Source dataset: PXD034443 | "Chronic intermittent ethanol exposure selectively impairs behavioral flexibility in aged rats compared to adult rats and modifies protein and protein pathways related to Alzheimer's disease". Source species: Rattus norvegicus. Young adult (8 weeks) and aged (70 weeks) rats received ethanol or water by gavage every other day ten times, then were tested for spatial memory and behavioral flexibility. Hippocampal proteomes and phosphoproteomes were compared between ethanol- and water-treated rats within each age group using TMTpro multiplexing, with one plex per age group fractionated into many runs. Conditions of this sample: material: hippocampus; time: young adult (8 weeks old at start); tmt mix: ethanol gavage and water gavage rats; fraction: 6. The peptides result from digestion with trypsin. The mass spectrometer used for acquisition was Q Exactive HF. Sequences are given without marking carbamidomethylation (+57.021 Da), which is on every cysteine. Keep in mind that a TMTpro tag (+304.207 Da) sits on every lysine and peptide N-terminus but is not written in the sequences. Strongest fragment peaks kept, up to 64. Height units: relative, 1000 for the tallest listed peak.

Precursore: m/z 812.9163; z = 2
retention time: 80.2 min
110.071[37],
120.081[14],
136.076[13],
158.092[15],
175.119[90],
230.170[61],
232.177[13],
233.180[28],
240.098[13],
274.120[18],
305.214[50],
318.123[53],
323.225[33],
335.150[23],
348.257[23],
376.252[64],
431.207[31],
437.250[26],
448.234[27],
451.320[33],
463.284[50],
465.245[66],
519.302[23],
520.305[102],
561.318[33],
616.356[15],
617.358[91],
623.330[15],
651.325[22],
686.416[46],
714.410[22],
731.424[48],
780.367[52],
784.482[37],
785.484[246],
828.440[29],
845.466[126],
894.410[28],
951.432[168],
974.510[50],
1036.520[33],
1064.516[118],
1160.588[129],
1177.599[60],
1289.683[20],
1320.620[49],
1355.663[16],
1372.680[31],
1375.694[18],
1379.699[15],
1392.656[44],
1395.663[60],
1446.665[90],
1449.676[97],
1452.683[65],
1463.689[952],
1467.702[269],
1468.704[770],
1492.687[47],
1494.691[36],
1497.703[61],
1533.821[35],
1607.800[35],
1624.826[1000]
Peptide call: CWENGIILCR [0.99]
PTMs: only the fixed ones
Formula: C64[13C]7H114N18[15N]2O19S2
Precursor mass error: -0.3 ppm
Intensity explained: 38%
Bonds covered: 9 of 9
Source protein: Dedicator of cytokinesis protein 4 (Dock4, A0A8I5ZNR8)
Protein positions: 1277-1286
Taxon: Rattus norvegicus
Precursor neutral mass: 1623.818 Da
Residues the ladder does not order: none
Ions assigned:
158.092,y1-NH3
175.119,y1
305.214,cleaved tag
318.123,y2-NH3
335.150,y2
431.207,y3-NH3
437.250,a1
448.234,y3
465.245,b1
561.318,y4
623.330,a2
651.325,b2
731.424,y6
780.367,b3
828.440,y7-NH3
845.466,y7
894.410,b4
951.432,b5
974.510,y8
1036.520,a6
1064.516,b6
1160.588,y9
1177.599,b7
1624.826,prec